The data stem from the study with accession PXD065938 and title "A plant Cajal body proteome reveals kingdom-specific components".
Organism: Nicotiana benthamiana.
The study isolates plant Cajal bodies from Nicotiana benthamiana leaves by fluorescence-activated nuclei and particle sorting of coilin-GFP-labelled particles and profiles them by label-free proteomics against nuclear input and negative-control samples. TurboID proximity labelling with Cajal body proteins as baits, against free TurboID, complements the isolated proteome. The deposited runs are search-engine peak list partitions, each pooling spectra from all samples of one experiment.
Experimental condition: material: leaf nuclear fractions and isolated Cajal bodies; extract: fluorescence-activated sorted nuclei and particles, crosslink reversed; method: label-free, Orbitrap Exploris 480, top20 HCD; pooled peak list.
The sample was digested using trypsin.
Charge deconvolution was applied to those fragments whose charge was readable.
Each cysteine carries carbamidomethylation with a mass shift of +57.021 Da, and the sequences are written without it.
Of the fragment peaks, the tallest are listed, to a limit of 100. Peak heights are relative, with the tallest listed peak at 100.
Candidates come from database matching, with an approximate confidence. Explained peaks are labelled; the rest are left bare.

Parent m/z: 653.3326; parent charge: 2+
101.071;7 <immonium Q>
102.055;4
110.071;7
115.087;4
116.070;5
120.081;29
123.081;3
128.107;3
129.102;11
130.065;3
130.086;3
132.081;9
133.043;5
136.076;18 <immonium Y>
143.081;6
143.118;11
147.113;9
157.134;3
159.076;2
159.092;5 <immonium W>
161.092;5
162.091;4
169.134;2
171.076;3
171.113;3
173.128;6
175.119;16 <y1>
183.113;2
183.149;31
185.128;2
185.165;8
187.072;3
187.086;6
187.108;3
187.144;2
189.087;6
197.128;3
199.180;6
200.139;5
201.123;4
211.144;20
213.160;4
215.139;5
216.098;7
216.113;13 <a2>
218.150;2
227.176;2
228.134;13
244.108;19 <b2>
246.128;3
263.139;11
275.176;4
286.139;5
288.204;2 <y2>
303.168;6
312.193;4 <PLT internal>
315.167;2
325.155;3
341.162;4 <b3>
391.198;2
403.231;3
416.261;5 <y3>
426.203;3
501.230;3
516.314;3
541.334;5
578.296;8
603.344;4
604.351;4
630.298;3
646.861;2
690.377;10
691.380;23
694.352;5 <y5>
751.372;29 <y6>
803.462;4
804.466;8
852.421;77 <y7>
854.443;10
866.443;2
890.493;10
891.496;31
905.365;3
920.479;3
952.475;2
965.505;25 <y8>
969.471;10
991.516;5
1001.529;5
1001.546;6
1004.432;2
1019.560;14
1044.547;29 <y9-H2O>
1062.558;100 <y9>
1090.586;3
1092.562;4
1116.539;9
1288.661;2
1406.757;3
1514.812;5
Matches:
  GWPLTGYDQLR | confident, 99%
Molecular formula: C60H88N16O17
Explained intensity: 41%
Backbone bonds with an ion: 8 of 10